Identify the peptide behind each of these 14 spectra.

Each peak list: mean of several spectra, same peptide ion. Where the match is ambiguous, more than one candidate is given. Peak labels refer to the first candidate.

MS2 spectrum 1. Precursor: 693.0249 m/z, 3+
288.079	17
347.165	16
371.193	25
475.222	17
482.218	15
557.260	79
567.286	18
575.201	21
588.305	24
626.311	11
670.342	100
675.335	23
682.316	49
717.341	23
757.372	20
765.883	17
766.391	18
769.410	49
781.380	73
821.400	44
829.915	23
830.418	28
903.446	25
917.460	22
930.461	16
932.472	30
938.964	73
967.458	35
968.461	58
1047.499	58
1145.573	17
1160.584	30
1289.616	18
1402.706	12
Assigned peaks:
670.342,y(6)
557.260,y(5)
938.964,y(16) 2+
1047.499,y(9)
769.410,y(7)
821.400,y(14)-NH3 2+
932.472,y(8)
1160.584,y(10)
830.418,y(14) 2+ 13C
903.446,y(15) 2+
371.193,int QLE
675.335,b(6)
829.915,y(14) 2+
917.460,b(8)
757.372,y(13)-NH3 2+
766.391,y(13) 2+ 13C
1289.616,y(11)
765.883,y(13) 2+
475.222,int AFQQ
1145.573,b(10)
347.165,int AFQ
1402.706,y(12)
626.311,y(16) 3+
Sequence: TVAFQQLEIDYVIGESHK (confident)
Intensity explained: 68%; Order taken from the database: T1-V2, G14-K18

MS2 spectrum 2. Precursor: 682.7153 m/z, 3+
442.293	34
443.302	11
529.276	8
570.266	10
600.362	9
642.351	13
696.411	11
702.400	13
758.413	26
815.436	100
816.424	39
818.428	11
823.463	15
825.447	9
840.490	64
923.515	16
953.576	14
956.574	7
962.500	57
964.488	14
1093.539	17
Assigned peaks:
815.436,y(8)
840.490,b(8)
962.500,y(9)
442.293,y(4)
758.413,y(7)
1093.539,y(10)
823.463,b(8)-NH3
953.576,b(9)
642.351,b(6)
443.302,y(4) 13C
Sequence: VLLQMGVVLMFGGQMPVVK (fairly confident)
Intensity explained: 71%; Order taken from the database: V1-G6, G13-M15, P16-K19

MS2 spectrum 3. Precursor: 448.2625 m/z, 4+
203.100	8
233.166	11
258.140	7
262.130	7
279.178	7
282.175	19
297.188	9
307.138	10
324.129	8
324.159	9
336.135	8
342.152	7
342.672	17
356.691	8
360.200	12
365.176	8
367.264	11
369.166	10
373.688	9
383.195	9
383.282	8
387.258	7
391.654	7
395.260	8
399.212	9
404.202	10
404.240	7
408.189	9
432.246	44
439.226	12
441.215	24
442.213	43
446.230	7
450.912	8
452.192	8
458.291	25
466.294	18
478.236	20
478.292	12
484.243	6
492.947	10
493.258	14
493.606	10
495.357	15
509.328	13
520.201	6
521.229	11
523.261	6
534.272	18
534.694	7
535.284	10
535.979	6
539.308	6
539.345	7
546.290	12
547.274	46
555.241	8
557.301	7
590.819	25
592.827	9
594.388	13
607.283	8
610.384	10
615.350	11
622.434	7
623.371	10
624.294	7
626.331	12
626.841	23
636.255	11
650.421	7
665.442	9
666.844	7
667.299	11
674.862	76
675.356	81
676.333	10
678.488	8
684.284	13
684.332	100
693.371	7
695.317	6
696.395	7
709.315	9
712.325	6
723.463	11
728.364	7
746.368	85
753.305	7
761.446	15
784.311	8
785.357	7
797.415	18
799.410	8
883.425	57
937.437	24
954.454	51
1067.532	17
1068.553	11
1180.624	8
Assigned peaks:
746.368,y(6)
675.356,y(12) 2+ 13C
674.862,y(12) 2+
883.425,y(7)
954.454,y(8)
442.213,y(7) 2+
590.819,y(10) 2+
937.437,y(8)-NH3
282.175,int PAL
534.272,y(9) 2+
466.294,int PALLA
1067.532,y(9)
626.331,y(11) 2+
546.290,y(4)
1068.553,y(9) 13C
723.463,b(7)
610.384,b(6)
492.947,y(13) 3+
373.688,y(6) 2+
297.188,b(6)-NH3 2+
395.260,int PALL
1180.624,y(10)
365.176,y(6)-NH3 2+
728.364,y(6)-H2O
539.345,b(5)
539.308,b(15) 3+
Sequence: TVLKPALLAHAEENKR (confident)
Intensity explained: 42%; Order taken from the database: T1-L3, A11-E12, E13-K15

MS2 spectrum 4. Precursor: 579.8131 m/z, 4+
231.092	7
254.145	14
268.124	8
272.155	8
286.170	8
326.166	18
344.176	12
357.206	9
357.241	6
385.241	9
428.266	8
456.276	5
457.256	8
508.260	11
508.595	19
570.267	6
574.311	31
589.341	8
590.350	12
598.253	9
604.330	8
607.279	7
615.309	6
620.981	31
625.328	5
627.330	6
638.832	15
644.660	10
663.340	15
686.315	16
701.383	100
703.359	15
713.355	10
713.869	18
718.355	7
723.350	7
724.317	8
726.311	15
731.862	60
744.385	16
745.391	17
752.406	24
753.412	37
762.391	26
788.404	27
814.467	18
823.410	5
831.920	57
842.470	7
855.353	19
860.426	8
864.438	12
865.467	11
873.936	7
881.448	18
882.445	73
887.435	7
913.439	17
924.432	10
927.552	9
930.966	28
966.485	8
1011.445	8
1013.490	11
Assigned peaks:
882.445,y(16) 2+
731.862,y(13) 2+
831.920,y(15) 2+
574.311,y(10) 2+
620.981,y(17) 3+
930.966,y(17) 2+
703.359,y(12) 2+
638.832,y(11) 2+
254.145,b(3)-H2O
644.660,y(18) 3+
357.206,int TALA
385.241,b(4)
966.485,y(18) 2+
272.155,b(3)
428.266,y(3)
286.170,int TAL
457.256,y(8) 2+
723.350,y(13)-NH3 2+
842.470,y(7)
873.936,y(16)-NH3 2+
357.241,a(4)
625.328,y(5)-NH3
456.276,b(5)
823.410,y(15)-NH3 2+
Sequence: VTALAPTSLGEEPHATVVDRPR (confident)
Intensity explained: 41%; Order taken from the database: V1-A3, S8-L9, P13-H14, T16-D19, R20-R22

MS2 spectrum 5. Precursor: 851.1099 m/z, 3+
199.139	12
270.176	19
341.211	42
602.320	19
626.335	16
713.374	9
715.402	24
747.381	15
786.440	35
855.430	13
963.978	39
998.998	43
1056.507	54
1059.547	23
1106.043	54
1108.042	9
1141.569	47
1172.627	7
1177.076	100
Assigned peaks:
1177.076,y(22) 2+
1106.043,y(20) 2+
1056.507,y(19) 2+
1141.569,y(21) 2+
998.998,y(18) 2+
341.211,b(4)
786.440,y(7)
715.402,y(6)
1059.547,y(9)
270.176,b(3)
602.320,y(5)
626.335,b(7)
855.430,y(15) 2+
199.139,b(2)
713.374,b(8)
1172.627,y(10)
Sequence: VVAAVDASEESLHALSWALDNVVR (confident)
Intensity explained: 89%; Order taken from the database: E10-A14, S16-W17, D20-R24

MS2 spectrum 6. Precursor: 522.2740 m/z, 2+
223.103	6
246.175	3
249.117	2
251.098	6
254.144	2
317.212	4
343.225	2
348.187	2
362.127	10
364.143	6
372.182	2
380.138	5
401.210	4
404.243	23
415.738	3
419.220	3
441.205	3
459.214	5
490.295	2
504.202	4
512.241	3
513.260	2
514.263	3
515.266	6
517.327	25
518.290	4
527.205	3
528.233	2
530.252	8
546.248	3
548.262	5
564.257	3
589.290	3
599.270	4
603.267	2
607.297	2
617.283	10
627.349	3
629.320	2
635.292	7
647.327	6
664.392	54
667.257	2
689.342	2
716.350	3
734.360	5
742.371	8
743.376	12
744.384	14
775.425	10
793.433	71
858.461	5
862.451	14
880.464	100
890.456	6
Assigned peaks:
880.464,y(8)
793.433,y(7)
664.392,y(6)
517.327,y(5)
404.243,y(4)
862.451,y(8)-H2O
775.425,y(7)-H2O
362.127,b(3)-H2O
223.103,a(2)
364.143,int SEF
251.098,b(2)
380.138,b(3)
317.212,y(3)
419.220,int FLSA
246.175,y(2)
527.205,b(4)
513.260,precursor-H2O 2+
348.187,int FLS
Sequence: YSEFLSAVK (confident)
Intensity explained: 68%; Order taken from the database: V8-K9

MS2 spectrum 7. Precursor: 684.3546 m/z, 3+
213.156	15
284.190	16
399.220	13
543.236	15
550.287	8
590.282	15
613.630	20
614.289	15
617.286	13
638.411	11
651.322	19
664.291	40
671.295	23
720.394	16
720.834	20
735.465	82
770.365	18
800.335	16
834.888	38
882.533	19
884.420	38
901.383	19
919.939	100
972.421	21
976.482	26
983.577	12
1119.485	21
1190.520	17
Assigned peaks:
919.939,y(17) 2+
664.291,y(12) 2+
884.420,y(16) 2+
834.888,y(15) 2+
976.482,y(18) 2+
671.295,y(6)
1119.485,y(10)
972.421,y(9)
613.630,y(17) 3+
720.834,y(13) 2+
651.322,y(18) 3+
901.383,y(8)
770.365,y(14) 2+
1190.520,y(11)
800.335,y(7)
284.190,b(3)
213.156,b(2)
543.236,y(4)
399.220,int AVEV
Sequence: VLAVEVLHAFATEGAHC(+57.02)AR (confident)
Intensity explained: 72%; Order taken from the database: G14-A15, H16-R19

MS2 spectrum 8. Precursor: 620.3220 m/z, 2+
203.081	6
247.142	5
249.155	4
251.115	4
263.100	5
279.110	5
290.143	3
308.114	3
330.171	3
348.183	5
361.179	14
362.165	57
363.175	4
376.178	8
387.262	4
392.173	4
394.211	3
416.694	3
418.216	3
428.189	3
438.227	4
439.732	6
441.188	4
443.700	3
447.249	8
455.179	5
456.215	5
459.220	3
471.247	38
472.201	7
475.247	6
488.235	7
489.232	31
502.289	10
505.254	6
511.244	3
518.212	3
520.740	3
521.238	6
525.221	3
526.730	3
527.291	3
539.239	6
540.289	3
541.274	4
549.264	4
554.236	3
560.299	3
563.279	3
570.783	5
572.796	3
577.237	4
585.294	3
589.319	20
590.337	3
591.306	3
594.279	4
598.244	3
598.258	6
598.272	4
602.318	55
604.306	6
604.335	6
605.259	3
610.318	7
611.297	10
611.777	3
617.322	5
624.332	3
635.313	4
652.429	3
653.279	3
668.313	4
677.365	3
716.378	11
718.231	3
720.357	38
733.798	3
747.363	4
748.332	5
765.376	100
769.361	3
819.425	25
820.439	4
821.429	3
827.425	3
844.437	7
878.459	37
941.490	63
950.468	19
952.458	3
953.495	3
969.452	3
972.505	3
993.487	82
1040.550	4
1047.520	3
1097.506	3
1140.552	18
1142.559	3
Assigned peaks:
765.376,y(6)
993.487,y(8)
362.165,b(3)
602.318,y(5)
878.459,y(7)
489.232,y(4)
1140.552,y(9)
361.179,y(3)
611.297,precursor-H2O 2+
376.178,int FDI
447.249,a(4)
488.235,y(8)-H2O 2+
472.201,y(4)-NH3
475.247,b(4)
439.732,y(7) 2+
505.254,int DIYL
539.239,int FDIY
247.142,b(2)
263.100,int FD
570.783,y(9) 2+
747.363,y(6)-H2O
363.175,b(3) 13C
392.173,int DIY
585.294,y(5)-NH3
Sequence: VFDIYLQGER (confident)
Intensity explained: 51%; Order taken from the database: G8-R10

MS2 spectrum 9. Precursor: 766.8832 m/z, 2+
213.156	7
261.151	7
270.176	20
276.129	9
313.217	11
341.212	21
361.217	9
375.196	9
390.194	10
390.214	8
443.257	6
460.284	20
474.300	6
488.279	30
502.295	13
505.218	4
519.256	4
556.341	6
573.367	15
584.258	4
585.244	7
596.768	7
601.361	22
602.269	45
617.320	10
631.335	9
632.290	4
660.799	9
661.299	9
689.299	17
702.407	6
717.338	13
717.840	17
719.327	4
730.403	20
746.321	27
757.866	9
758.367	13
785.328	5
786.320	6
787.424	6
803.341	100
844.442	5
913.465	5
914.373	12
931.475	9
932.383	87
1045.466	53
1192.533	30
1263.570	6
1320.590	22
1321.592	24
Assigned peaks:
803.341,y(8)
932.383,y(9)
1045.466,y(10)
602.269,y(5)
488.279,b(5)
1192.533,y(11)
746.321,y(7)
1321.592,y(13) 13C
1320.590,y(13)
601.361,b(6)
341.212,b(4)
460.284,a(5)
270.176,b(3)
730.403,b(7)
689.299,y(6)
717.840,y(14) 2+ 13C
573.367,a(6)
717.338,y(14) 2+
758.367,precursor-H2O 2+ 13C
914.373,y(9)-H2O
313.217,a(4)
390.194,y(3)
661.299,y(13) 2+ 13C
276.129,int GAF
757.866,precursor-H2O 2+
931.475,b(10)
660.799,y(13) 2+
261.151,y(2)
585.244,y(5)-NH3
213.156,b(2)
596.768,y(11) 2+
787.424,b(8)
702.407,a(7)
786.320,y(8)-NH3
1263.570,y(12)
785.328,y(8)-H2O
844.442,b(9)
913.465,b(10)-H2O
632.290,y(12) 2+
584.258,y(5)-H2O
505.218,y(4)
Sequence: VLGAFLEGGSPDENK (confident)
Intensity explained: 90%; Order taken from the database: N14-K15

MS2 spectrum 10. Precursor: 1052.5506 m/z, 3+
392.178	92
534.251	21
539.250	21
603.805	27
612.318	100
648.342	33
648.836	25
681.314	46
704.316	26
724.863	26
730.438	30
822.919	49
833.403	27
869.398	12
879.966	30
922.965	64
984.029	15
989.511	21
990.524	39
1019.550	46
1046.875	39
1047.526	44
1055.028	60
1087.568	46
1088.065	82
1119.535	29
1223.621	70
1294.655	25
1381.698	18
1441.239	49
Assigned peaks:
612.318,y(11) 2+
392.178,b(3)
1088.065,y(21) 2+ 13C
1223.621,y(11)
1087.568,y(21) 2+
681.314,b(6)
1046.875,precursor-NH3 3+
730.438,y(6)
1119.535,b(10)
603.805,y(11)-NH3 2+
1294.655,y(12)
539.250,b(4)
989.511,y(9)
1381.698,y(13)
869.398,b(8)
Sequence: YLDFAASTIHASAVLTLSAPHSGDLLLDTR (fairly confident)
Intensity explained: 54%; Order taken from the database: Y1-D3, S7-T8, A11-L17, P20-H21, S22-D24, L25-R30

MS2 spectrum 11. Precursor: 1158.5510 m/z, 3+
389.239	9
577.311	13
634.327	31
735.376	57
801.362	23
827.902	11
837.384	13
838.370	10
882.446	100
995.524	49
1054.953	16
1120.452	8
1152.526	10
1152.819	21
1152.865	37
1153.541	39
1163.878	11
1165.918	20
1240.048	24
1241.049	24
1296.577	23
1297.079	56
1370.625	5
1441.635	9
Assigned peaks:
882.446,y(8)
735.376,y(7)
1297.079,b(23) 2+ 13C
995.524,y(9)
1152.865,precursor-NH3 3+
634.327,y(6)
1240.048,b(22) 2+
1296.577,b(23) 2+
801.362,b(14) 2+
1054.953,b(19) 2+
577.311,y(5)
827.902,y(15) 2+
1152.526,precursor-H2O 3+
389.239,y(3)
Sequence: VFEDLPNHYAETNAAFSSDEQLIFTGTSIEK (fairly confident)
Intensity explained: 74%; Order taken from the database: V1-A14, A15-F16, S17-D19, E20-L22, T27-S28, I29-K31

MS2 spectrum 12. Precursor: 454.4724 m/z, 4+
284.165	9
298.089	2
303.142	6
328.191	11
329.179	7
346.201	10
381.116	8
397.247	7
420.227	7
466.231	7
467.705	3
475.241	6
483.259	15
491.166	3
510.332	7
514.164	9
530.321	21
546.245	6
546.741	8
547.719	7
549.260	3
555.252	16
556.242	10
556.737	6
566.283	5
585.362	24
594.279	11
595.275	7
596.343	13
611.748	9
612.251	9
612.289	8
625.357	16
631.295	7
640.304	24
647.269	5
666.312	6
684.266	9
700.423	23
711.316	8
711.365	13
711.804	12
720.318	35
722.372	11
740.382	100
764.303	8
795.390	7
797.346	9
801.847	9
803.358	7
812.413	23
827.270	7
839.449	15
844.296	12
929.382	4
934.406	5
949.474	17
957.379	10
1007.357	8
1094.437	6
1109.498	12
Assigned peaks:
720.318,y(12) 2+
640.304,y(11) 2+
812.413,y(7)
949.474,y(8)
555.252,y(9) 2+
483.259,y(4)
596.343,y(5)
711.365,y(6)
1109.498,y(9)
711.804,y(12)-NH3 2+
328.191,y(3)-H2O
346.201,y(3)
801.847,y(13) 2+
514.164,int C(+57.02)HTD
381.116,int YC(+57.02)G
546.741,y(9)-NH3 2+
711.316,y(12)-H2O 2+
631.295,y(11)-H2O 2+
329.179,y(3)-NH3
795.390,y(7)-NH3
466.231,y(4)-NH3
475.241,y(8) 2+
546.245,y(9)-H2O 2+
491.166,int C(+57.02)GIC(+57.02)
Sequence: VLYC(+57.02)GIC(+57.02)HTDIHQAK (confident)
Intensity explained: 40%; From protein: Probable cinnamyl alcohol dehydrogenase (CAD, O24562); Order taken from the database: V1-L2, G5-I6, Q13-K15

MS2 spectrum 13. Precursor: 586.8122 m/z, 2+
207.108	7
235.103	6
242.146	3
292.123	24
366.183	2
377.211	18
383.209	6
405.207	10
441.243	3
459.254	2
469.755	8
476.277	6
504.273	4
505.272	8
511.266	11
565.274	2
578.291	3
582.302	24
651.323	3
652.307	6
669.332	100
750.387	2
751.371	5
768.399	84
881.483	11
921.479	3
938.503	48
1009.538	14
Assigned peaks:
669.332,y(6)
768.399,y(7)
938.503,y(9)
292.123,b(3)
582.302,y(5)
377.211,a(4)
1009.538,y(10)
511.266,y(4)
881.483,y(8)
405.207,b(4)
505.272,y(10) 2+
469.755,y(9) 2+
207.108,a(2)
652.307,y(6)-NH3
383.209,y(3)
476.277,a(5)
235.103,b(2)
751.371,y(7)-NH3
504.273,b(5)
921.479,y(9)-NH3
441.243,y(8) 2+
578.291,precursor-NH3 2+
242.146,int AGL
651.323,y(6)-H2O
750.387,y(7)-H2O
366.183,y(3)-NH3
565.274,y(5)-NH3
Sequence: YAGLVSAQAHR (confident)
Intensity explained: 100%; Order taken from the database: A9-R11

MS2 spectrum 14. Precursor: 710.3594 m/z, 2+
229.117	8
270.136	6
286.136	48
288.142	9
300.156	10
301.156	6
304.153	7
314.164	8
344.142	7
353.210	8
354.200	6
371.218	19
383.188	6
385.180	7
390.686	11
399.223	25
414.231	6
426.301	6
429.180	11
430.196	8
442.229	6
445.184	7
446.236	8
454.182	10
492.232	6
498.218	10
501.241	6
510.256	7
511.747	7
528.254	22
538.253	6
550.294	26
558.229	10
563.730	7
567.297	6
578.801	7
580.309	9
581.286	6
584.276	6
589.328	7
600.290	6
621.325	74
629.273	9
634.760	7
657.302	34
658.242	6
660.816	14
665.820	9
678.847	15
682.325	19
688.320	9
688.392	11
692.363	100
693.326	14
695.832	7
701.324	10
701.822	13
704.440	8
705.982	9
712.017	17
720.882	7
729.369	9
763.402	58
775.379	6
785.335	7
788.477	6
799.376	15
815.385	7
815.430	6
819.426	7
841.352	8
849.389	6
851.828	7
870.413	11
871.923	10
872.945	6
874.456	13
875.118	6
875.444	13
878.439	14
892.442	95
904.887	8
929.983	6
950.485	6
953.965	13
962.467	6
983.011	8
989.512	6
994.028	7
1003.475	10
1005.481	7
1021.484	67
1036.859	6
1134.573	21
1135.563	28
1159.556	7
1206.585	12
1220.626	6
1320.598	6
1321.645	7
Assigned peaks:
692.363,y(6)
892.442,y(8)
621.325,y(5)
1021.484,y(9)
763.402,y(7)
286.136,b(3)
657.302,b(6)
1135.563,y(10) 13C
550.294,y(4)
399.223,b(4)
528.254,b(5)
1134.573,y(10)
799.376,b(8)
660.816,y(12) 2+
870.413,b(9)
300.156,int DAL
1003.475,y(9)-H2O
229.117,int LD
314.164,int ALE
510.256,b(5)-H2O
Sequence: VDALEEAAAFLDR (confident)
Intensity explained: 50%; Order taken from the database: D2-A3, F10-R13

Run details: Sample species: Zea mays. The fragmentation method was CID.